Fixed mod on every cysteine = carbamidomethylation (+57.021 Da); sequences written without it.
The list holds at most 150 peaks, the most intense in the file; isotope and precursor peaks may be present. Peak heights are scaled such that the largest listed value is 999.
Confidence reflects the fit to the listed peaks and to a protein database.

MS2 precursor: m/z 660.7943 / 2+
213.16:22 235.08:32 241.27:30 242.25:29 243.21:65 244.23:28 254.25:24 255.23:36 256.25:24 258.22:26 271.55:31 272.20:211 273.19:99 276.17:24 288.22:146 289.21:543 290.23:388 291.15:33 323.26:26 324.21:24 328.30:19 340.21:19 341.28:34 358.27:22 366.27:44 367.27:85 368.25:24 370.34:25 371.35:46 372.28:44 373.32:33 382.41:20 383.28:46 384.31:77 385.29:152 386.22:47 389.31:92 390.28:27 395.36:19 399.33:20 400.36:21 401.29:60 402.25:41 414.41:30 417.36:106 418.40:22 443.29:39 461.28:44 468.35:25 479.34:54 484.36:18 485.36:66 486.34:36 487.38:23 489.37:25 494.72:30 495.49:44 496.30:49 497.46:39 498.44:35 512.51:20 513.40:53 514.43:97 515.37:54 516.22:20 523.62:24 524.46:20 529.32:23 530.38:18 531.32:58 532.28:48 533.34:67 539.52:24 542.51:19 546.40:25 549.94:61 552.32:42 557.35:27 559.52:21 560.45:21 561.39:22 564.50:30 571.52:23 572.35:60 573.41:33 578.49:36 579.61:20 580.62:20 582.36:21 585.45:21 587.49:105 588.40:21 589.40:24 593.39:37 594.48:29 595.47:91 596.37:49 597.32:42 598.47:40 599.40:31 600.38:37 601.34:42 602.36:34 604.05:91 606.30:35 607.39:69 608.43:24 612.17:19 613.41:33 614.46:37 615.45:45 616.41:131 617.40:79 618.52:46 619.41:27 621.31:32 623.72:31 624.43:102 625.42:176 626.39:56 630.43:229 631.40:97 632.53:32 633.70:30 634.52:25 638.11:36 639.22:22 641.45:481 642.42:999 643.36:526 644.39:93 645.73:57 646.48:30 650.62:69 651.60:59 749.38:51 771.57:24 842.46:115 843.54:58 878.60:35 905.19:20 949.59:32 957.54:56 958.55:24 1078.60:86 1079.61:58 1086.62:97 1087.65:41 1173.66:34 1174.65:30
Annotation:
479.34,y4
621.31,y6 +AA
749.38,y7 +K
949.59,y9 +AE
1078.60,y10 +E
243.21,b2 +LE
443.29,b4 +EA
572.35,b5 +E
771.57,b7 +KA
842.46,b8 +A
957.54,b9 +D
1086.62,b10 +E
1173.66,b11 +S
587.49,b11^2
595.47,y11-H2O^2
843.54,b8 isotope
958.55,b9 isotope
1079.61,y10 isotope
1087.65,b10 isotope
1174.65,b11 isotope
Best match: LEEAEKAADESE [90%]
Modified residues: none
Error: +0.9 ppm
Bonds covered: 10 of 11
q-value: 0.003
Specificity: one end was not made by the enzyme
Residues the ladder does not order: L1-E2

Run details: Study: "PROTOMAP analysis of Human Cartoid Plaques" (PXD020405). Taxonomy: Homo sapiens. Sample conditions: material: carotid atherosclerotic plaque tissue; clinical group: carotid atherosclerosis; method: SDS-PAGE in-gel tryptic digest, label-free LC-MS/MS; fraction: gel band 14. The proteins underwent trypsin digestion. The experiment used CID for fragmentation. Fragment tolerance: 0.5 m/z.